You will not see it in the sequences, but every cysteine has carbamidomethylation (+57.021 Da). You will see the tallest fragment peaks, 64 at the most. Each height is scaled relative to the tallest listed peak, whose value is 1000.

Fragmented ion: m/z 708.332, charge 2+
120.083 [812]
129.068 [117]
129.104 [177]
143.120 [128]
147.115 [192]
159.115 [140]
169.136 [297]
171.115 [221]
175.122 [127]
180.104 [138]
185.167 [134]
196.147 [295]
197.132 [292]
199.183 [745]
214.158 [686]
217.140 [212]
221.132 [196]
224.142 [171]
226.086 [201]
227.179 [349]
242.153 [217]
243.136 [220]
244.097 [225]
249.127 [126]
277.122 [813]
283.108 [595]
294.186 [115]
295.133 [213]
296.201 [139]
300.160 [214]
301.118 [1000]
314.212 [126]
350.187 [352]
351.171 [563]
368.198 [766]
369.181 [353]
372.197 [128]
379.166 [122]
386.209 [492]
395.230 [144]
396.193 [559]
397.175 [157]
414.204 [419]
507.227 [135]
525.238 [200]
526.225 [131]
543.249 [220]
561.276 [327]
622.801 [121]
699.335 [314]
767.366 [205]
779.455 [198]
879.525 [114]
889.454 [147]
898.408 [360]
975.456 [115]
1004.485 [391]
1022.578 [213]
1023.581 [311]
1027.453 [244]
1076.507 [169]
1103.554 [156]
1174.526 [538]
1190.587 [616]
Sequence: QIFEMNEETFK
P(correct): 0.90
Mods: none
Formula: C63H94N14O21S
Calculated monoisotopic mass: 1414.6439 Da
Explained intensity: 23%
Backbone bonds with an ion: 7 of 10
Protein: Z1 domain-containing protein (MX635_10170, A0AAW8RBB1)
Protein positions: 38-48
Observed mass: 1414.649 Da
Order not fixed by the main ion series: Q1-I2, N6-E8
Fragment matches:
120.083 [812] (immonium F)
129.068 [117] (none)
129.104 [177] (y1-H2O)
143.120 [128] (none)
147.115 [192] (y1)
159.115 [140] (none)
169.136 [297] (none)
171.115 [221] (none)
175.122 [127] (none)
180.104 [138] (none)
185.167 [134] (none)
196.147 [295] (none)
197.132 [292] (none)
199.183 [745] (none)
214.158 [686] (a2)
217.140 [212] (none)
221.132 [196] (none)
224.142 [171] (b2-H2O)
226.086 [201] (none)
227.179 [349] (none)
242.153 [217] (b2)
243.136 [220] (none)
244.097 [225] (none)
249.127 [126] (none)
277.122 [813] (none)
283.108 [595] (none)
294.186 [115] (y2)
295.133 [213] (none)
296.201 [139] (none)
300.160 [214] (none)
301.118 [1000] (none)
314.212 [126] (none)
350.187 [352] (none)
351.171 [563] (none)
368.198 [766] (none)
369.181 [353] (none)
372.197 [128] (b3-NH3)
379.166 [122] (none)
386.209 [492] (none)
395.230 [144] (y3)
396.193 [559] (none)
397.175 [157] (none)
414.204 [419] (none)
507.227 [135] (none)
525.238 [200] (none)
526.225 [131] (none)
543.249 [220] (none)
561.276 [327] (none)
622.801 [121] (none)
699.335 [314] (prec-H2O^2+)
767.366 [205] (y6)
779.455 [198] (none)
879.525 [114] (none)
889.454 [147] (none)
898.408 [360] (y7)
975.456 [115] (none)
1004.485 [391] (none)
1022.578 [213] (none)
1023.581 [311] (none)
1027.453 [244] (y8)
1076.507 [169] (none)
1103.554 [156] (none)
1174.526 [538] (y9)
1190.587 [616] (none)

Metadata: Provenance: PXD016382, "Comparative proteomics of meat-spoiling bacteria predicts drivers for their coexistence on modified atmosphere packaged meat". Recorded for this sample: material: bacterial cells; medium: meat simulation medium; time: exponential growth phase. Enzyme: trypsin. Which instrument and fragmentation? Q Exactive HF-X and HCD.